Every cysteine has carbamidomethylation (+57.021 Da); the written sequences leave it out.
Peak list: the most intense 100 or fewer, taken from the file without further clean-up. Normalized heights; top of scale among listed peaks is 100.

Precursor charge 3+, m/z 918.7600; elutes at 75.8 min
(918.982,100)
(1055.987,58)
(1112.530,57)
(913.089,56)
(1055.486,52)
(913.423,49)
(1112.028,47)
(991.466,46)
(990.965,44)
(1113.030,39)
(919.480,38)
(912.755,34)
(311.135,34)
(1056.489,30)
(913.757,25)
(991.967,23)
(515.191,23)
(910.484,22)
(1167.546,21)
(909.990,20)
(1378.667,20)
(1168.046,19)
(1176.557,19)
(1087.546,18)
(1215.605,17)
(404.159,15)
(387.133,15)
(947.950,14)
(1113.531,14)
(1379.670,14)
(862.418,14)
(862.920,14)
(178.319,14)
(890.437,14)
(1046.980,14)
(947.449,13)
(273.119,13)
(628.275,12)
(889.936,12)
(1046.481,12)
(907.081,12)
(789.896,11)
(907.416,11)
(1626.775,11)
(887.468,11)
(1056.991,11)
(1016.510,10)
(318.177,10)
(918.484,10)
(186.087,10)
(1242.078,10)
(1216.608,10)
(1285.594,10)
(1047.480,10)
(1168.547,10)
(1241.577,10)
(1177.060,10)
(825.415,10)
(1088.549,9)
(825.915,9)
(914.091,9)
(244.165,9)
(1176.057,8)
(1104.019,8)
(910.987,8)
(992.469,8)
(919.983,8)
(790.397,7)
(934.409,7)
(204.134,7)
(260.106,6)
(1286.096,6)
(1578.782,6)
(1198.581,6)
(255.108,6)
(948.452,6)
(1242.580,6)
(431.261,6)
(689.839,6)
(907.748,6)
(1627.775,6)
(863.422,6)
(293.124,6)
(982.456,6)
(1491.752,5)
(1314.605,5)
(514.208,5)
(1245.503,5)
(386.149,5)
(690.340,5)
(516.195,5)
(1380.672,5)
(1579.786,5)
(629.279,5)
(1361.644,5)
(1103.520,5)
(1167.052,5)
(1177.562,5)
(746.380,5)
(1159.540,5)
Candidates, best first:
- QGSMQLESDEASLYQAENRGELNGK (high)
Modified residues: none
Error: +0.7 ppm
Matched intensity: 75%
Backbone bonds with an ion: 19 of 24
Precursor neutral mass: 2753.258 Da
Assignments: {"1055.987": "y19++ M+1", "1112.530": "y20++ M+1", "913.089": "p-H2O+++ M+1", "1055.486": "y19++", "913.423": "p-H2O+++ M+2", "1112.028": "y20++", "991.466": "y18++ M+1", "990.965": "y18++", "1113.030": "y20++ M+2", "912.755": "p-H2O+++", "1056.489": "y19++ M+2", "913.757": "p-H2O+++ M+3", "991.967": "y18++ M+2", "515.191": "b5-NH3", "1167.546": "y21-NH3++", "1378.667": "y12", "1168.046": "y21-NH3++ M+1", "1176.557": "y21++ M+1", "1087.546": "y10", "1215.605": "y11", "404.159": "b4", "387.133": "b4-NH3", "947.950": "y17++ M+1", "1113.531": "y20++ M+3", "1379.670": "y12 M+1", "890.437": "y16++ M+1", "1046.980": "y19-H2O++ M+1", "947.449": "y17++", "273.119": "b3", "628.275": "b6-NH3", "889.936": "y16++", "1046.481": "y19-H2O++", "789.896": "y14++", "887.468": "y8", "1056.991": "y19++ M+3", "1016.510": "y9", "318.177": "y3", "186.087": "b2", "1242.078": "y22++ M+1", "1216.608": "y11 M+1", "1047.480": "y19-H2O++ M+2", "1168.547": "y21-NH3++ M+2", "1241.577": "y22++", "1177.060": "y21++ M+2", "825.415": "y15++", "1088.549": "y10 M+1", "825.915": "y15++ M+1", "1176.057": "y21++", "1104.019": "y20-NH3++ M+1", "992.469": "y18++ M+3", "790.397": "y14++ M+1", "204.134": "y2", "260.106": "int(MQ)", "1578.782": "y14", "1198.581": "y11-NH3", "255.108": "b3-H2O", "948.452": "y17++ M+2", "1242.580": "y22++ M+2", "431.261": "y4", "689.839": "y12++", "982.456": "y18-NH3++", "1491.752": "y13", "514.208": "b5-H2O", "1245.503": "b12-H2O", "386.149": "b4-H2O", "690.340": "y12++ M+1", "516.195": "b5-NH3 M+1", "1380.672": "y12 M+2", "1579.786": "y14 M+1", "629.279": "b6-NH3 M+1", "1361.644": "y12-NH3", "1103.520": "y20-NH3++", "1167.052": "y21-H2O++", "1177.562": "y21++ M+3", "746.380": "y13++"}

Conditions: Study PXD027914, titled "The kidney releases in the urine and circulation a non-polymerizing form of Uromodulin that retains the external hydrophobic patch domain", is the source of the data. Immunoprecipitation with anti-THP+EHP antibody; urea denaturation, TCEP reduction, chloroacetamide alkylation, PNGase F deglycosylation, trypsin/LysC or chymotrypsin digestion, C18 cleanup; Orbitrap Fusion Lumos (CID or EThcD) or Exploris 480 with FAIMS. The sample: organism: Homo sapiens; method: Orbitrap Fusion Lumos, trypsin digest, EThcD. The digestion used trypsin. Note that fragmentation was by HCD.